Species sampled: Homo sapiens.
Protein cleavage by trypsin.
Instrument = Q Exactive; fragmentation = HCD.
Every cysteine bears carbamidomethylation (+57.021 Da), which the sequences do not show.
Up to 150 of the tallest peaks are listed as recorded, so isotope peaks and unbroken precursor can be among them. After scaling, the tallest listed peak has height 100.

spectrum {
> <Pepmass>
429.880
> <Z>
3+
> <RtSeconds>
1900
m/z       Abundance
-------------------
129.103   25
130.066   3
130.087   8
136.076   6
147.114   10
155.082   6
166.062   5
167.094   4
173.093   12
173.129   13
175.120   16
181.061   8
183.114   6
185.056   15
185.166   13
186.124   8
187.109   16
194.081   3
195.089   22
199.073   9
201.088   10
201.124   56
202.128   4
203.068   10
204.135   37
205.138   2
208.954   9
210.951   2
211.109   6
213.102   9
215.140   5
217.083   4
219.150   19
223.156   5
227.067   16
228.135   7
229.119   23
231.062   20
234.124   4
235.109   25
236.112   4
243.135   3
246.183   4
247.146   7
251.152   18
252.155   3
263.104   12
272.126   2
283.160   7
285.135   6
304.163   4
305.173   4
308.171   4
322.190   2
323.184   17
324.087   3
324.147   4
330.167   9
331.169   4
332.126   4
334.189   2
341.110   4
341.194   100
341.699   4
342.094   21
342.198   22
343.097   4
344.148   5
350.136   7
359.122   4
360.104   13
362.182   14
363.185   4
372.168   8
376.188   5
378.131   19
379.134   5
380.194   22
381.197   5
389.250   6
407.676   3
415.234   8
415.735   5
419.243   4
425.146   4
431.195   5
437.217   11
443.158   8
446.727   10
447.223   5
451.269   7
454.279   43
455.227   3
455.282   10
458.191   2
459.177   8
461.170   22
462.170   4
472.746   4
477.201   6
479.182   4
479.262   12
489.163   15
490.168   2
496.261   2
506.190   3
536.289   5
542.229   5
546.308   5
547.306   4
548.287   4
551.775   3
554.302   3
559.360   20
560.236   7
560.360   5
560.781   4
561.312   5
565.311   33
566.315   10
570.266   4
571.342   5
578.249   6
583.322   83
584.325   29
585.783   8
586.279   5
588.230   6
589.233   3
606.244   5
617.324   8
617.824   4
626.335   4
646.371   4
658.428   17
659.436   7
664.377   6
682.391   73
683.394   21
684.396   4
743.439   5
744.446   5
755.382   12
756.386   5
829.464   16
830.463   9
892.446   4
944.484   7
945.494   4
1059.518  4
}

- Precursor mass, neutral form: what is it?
  (m/z − 1.00728) × 3 = 1286.618 Da.

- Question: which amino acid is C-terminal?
  It is lysine (K).

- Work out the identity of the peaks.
  y3 (341.194) | y5 (583.322) | y6 (682.391) | a2 (201.124) | y4 (454.279) | y2 (204.135) | y5-H2O (565.311) | y5 iso1 (584.325) | int. DF-CO (235.109) | y1-H2O (129.103) | b2 (229.119) | int. HG (195.089) | int. EIH (380.194) | y3 iso1 (342.198) | y6 iso1 (683.394) | int. DD (231.062) | int. FV-CO (219.150) | int. DDF (378.131) | int. IH (251.152) | y3-H2O (323.184) | y7 (829.464) | y2-NH3 (187.109) | int. EIH-H2O (362.182) | int. Q(+0.98)DD (360.104) | int. VEIH (479.262) | int. DF (263.104) | int. EIHG (437.217) | int. DD-CO (203.068) | y1 (147.114) | y4 iso1 (455.282) | y5-H2O iso1 (566.315) | y7 iso1 (830.463) | y10-H2O++ (585.783) | y2-H2O (186.124) | b4 (459.177) | y7++ (415.234) | y1-NH3 (130.087) | y5-H2O++ (283.160) | y8 (944.484) | int. FV (247.146) | b5-H2O (588.230) | y6-H2O (664.377) | b2-H2O (211.109) | int. DDFV (477.201) | a5 (578.249) | int. DDF iso1 (379.134) | b3 (344.148) | b5 (606.244) | int. EIH iso1 (381.197) | int. FVE (376.188) | y7++ iso1 (415.735) | int. IH-CO (223.156) | y10-H2O++ iso1 (586.279) | int. EI-CO (215.140) | y8 iso1 (945.494) | y8++ (472.746) | int. IHG (308.171) | a2 iso1 (202.128) | int. HG-CO (167.094) | int. EIH-H2O iso1 (363.185) | y6 iso2 (684.396) | y9 (1059.518) | int. DF-CO iso1 (236.112) | int. EI (243.135) | int. IH iso1 (252.155) | b5-H2O iso1 (589.233) | y2 iso1 (205.138)

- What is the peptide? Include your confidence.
  VQ(+0.98)DDFVEIHGK
Conf.: highly likely, 95%

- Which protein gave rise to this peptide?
  Alpha-crystallin A chain (CRYAA, P02489), residues 89 to 99.

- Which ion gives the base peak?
  The peak at m/z 341.194 is y3: the last 3 residues (HGK), charge 1+.